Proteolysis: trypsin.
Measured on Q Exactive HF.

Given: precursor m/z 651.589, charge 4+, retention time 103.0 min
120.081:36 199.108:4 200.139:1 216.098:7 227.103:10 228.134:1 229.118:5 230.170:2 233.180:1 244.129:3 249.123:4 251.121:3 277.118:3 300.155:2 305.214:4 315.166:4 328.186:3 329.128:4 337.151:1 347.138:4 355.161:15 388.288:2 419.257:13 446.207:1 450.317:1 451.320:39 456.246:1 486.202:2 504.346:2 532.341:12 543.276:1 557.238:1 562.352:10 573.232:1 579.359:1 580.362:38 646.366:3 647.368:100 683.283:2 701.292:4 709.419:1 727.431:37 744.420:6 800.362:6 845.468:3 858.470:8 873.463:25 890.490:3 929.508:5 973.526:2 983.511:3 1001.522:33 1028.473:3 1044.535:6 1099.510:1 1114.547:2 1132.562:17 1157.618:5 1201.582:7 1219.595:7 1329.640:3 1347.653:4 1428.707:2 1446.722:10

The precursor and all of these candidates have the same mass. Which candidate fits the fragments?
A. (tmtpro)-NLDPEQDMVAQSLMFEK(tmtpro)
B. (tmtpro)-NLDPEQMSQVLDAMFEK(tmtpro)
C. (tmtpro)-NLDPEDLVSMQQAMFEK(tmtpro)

B. Matching b and y ions: 10 for A, 17 for B and 10 for C.

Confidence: 99%
Ions assigned:
| m/z | ion |
|---|---|
| 451.320 | y1 |
| 580.362 | y2 |
| 727.431 | y3 |
| 858.470 | y4 |
| 929.508 | y5 |
| 1044.535 | y6 |
| 1157.618 | y7 |
| 419.257 | b1 |
| 532.341 | b2 |
| 647.368 | b3 |
| 744.420 | b4 |
| 873.463 | b5 |
| 1001.522 | b6 |
| 1132.562 | b7 |
| 1219.595 | b8 |
| 1347.653 | b9 |
| 1446.722 | b10 |
| 562.352 | y2-H2O |
| 709.419 | y3-H2O |
| 983.511 | b6-H2O |
| 1114.547 | b7-H2O |
| 1201.582 | b8-H2O |
| 1329.640 | b9-H2O |
| 1428.707 | b10-H2O |
| 504.346 | a2 |
| 845.468 | a5 |
| 973.526 | a6 |
| 199.108 | internal-PE-CO |
| 200.139 | internal-QV-CO |
| 216.098 | internal-SQ |
| 227.103 | internal-PE |
| 228.134 | internal-QV |
| 229.118 | internal-LD |
| 249.123 | internal-FE-CO |
| 277.118 | internal-FE |
| 300.155 | internal-LDA |
| 315.166 | internal-SQV |
| 328.186 | internal-VLD |
| 329.128 | internal-QMS-H2O |
| 337.151 | internal-PEQ-H2O |
| 347.138 | internal-QMS |
| 355.161 | internal-PEQ |
| 446.207 | internal-MSQV |
| 456.246 | internal-QVLD |
| 486.202 | internal-PEQM |
| 573.232 | internal-PEQMS |
| 701.292 | internal-PEQMSQ |
| 120.081 | F immonium |
| 305.214 | tag ion |